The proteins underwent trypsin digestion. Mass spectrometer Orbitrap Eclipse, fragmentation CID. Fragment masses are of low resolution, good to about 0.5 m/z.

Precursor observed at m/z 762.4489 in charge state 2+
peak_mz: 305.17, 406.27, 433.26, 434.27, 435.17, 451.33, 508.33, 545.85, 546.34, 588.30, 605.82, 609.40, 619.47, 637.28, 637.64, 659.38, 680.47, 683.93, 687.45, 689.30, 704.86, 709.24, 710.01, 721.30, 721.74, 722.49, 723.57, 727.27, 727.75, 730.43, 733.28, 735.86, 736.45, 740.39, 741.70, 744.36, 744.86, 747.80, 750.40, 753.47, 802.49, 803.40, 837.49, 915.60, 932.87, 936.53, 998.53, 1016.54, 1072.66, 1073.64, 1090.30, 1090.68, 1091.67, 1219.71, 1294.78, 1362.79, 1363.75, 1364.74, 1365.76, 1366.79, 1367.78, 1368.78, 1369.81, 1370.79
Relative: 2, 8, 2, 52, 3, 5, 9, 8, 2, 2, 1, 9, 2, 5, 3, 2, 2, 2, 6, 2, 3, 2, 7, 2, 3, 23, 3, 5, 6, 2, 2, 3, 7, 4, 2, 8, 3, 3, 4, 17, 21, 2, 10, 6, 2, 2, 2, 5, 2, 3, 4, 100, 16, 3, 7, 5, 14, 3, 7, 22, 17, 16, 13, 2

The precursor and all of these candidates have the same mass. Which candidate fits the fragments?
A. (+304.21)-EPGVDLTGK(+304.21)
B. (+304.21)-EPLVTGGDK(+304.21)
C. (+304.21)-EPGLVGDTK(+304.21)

A: (+304.21)-EPGVDLTGK(+304.21).

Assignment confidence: confident, 99%
Fragment matches: 1090.68 [y8], 434.27 [b1], 722.49 [y4], 802.49 [b5], 753.47 [precursor-H2O++], 1091.67 [y8 isotope], 837.49 [y5], 609.40 [y3], 508.33 [y2], 545.85 [y8++], 406.27 [a1], 915.60 [b6], 687.45 [b4], 1016.54 [b7], 451.33 [y1], 723.57 [y4 isotope], 435.17 [b1 isotope], 803.40 [b5 isotope], 588.30 [b3], 1072.66 [y8-H2O], 998.53 [b7-H2O]